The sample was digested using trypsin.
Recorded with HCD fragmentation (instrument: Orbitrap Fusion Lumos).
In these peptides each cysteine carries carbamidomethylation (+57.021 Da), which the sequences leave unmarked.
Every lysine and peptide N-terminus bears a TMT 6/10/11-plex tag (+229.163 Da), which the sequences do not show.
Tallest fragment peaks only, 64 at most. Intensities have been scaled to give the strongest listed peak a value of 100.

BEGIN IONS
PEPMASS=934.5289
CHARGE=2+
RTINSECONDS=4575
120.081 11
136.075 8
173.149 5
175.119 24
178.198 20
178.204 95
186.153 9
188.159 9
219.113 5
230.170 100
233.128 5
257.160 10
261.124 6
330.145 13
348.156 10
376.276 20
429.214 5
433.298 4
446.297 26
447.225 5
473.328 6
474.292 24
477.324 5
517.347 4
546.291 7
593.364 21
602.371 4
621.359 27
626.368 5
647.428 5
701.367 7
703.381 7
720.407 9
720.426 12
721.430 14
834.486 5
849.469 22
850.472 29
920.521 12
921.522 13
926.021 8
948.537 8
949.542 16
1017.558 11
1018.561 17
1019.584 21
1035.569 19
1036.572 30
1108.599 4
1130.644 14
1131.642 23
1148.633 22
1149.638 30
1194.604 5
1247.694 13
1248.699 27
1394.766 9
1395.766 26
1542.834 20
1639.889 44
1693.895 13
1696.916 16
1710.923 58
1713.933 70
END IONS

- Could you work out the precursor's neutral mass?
  The expression (m/z − 1.00728) × 2 evaluates to 1867.043 Da.

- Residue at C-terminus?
  Residue: arginine (R).

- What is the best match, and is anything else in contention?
  PFFVEVSLPYSVVR, secure

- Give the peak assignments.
    175.119 y1+
  720.407 y6+
  920.521 y8+
  1019.584 y9+
  1247.694 y11+
  1394.766 y12+
  474.292 b2+
  621.359 b3+
  720.426 b4+
  849.469 b5+
  948.537 b6+
  1035.569 b7+
  257.160 y2-NH3+
  703.381 y6-NH3+
  1017.558 b7-H2O+
  1130.644 b8-H2O+
  446.297 a2+
  593.364 a3+
  926.021 precursor-NH3++
  330.145 int. PYS-H2O
  348.156 int. PYS
  447.225 int. PYSV
  546.291 int. PYSVV
  120.081 immonium F
  136.075 immonium Y
  230.170 whole tag
  921.522 y8+ isotope